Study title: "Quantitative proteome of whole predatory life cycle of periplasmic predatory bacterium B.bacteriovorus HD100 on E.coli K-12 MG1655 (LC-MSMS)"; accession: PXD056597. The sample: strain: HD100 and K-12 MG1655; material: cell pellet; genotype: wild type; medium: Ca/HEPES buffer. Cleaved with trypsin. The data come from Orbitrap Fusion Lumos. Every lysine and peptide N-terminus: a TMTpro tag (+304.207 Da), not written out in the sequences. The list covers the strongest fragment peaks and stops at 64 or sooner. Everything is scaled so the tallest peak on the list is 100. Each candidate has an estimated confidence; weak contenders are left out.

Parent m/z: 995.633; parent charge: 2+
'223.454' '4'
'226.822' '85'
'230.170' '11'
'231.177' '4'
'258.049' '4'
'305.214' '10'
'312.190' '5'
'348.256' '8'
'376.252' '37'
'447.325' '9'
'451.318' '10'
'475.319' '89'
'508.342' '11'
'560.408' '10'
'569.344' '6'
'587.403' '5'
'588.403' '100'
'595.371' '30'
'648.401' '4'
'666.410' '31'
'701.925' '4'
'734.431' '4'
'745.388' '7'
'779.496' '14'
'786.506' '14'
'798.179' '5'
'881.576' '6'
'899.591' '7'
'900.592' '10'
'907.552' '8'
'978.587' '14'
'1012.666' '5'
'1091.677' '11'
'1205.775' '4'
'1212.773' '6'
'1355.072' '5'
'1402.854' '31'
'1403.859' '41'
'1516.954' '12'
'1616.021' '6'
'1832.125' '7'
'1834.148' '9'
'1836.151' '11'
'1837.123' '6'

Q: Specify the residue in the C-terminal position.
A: The residue is lysine (K).

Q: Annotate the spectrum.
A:
  451.32 y1
  508.34 y2
  595.37 y3
  666.41 y4
  779.50 y5
  907.55 y6
  978.59 y7
  1091.68 y8
  1402.85 y11
  701.93 y11++
  376.25 b1
  475.32 b2
  588.40 b3
  786.51 b5
  899.59 b6
  1012.67 b7
  648.40 y4-H2O
  881.58 b6-H2O
  348.26 a1
  447.33 a2
  560.41 a3
  312.19 internal IPT
  305.21 tag ion
  1403.86 y11 M+1

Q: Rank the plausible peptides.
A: AVIPTIIAQIASGK - very strong

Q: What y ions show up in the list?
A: y1, y2, y3, y4, y5, y6, y7, y8 and y11.